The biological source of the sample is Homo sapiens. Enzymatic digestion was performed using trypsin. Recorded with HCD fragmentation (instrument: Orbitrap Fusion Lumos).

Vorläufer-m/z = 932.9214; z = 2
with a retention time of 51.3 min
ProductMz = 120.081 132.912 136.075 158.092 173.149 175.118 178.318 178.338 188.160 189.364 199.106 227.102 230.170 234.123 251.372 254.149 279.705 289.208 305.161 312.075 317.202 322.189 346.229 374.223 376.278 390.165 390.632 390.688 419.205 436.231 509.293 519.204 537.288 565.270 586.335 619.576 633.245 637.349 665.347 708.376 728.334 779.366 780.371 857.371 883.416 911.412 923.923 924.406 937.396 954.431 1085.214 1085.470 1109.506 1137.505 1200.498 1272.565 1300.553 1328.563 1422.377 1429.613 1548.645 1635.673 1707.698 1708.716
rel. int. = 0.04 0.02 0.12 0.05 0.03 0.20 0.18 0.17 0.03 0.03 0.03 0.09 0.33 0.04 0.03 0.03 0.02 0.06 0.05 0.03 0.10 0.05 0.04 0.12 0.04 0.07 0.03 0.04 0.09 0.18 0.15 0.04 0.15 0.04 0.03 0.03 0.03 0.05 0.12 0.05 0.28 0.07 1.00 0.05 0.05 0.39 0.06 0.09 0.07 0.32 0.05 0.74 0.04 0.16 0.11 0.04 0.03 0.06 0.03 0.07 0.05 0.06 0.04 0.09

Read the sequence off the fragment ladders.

The precursor appears at m/z 932.9214 with charge 2+; its neutral mass is 1863.828 Da.

y-ion ladder, read starting at the C-terminus, from H2O plus a proton (19.018):
y1 175.118: +156.100 = R
y2 322.189: +147.071 = F
y3 436.231: +114.042 = N
y4 565.270: +129.039 = E
y5 728.334: +163.064 = Y
y6 857.371: +129.037 = E
y7 954.431: +97.060 = P
y8 1085.470: +131.039 = M
y9 1200.498: +115.028 = D
y10 1328.563: +128.065 = Q
y12 1548.645: +220.082 = tentatively G + Y, order unknown
From the final y ion to the whole peptide (MH+): 316.19 = S with the terminal +229.16

From the N-terminus, the b series, with one proton (1.007) as its origin:
b1 317.202: +316.195 = S with the terminal +229.16
b2 374.223: +57.021 = G
b3 537.288: +163.065 = Y
b4 665.347: +128.059 = Q
b5 780.371: +115.024 = D
b6 911.412: +131.041 = M
b8 1137.505: +226.093 = tentatively E + P, order unknown
b9 1300.553: +163.048 = Y
b10 1429.613: +129.060 = E
Last b -> MH+ - H2O (whole peptide): 417.21 = a gap (residues unknown)

The peptide (+229.16)-SGYQDMPEYENFR is the match, with a theoretical mass of 1863.830 Da.

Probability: 0.99
Fragment assignments:
175.118 → y1
322.189 → y2
436.231 → y3
565.270 → y4
728.334 → y5
857.371 → y6
954.431 → y7
1085.470 → y8
1200.498 → y9
1328.563 → y10
1548.645 → y12
317.202 → b1
374.223 → b2
537.288 → b3
665.347 → b4
780.371 → b5
911.412 → b6
1137.505 → b8
1300.553 → b9
1429.613 → b10
158.092 → y1-17
305.161 → y2-17
419.205 → y3-17
937.396 → y7-17
289.208 → a1
346.229 → a2
509.293 → a3
637.349 → a4
883.416 → a6
1109.506 → a8
923.923 → precursor-18^2
924.406 → precursor-17^2
199.106 → PE-28 internal
227.102 → PE internal
390.165 → PEY internal
519.204 → PEYE internal
120.081 → immonium F
136.075 → immonium Y
230.170 → cleaved tag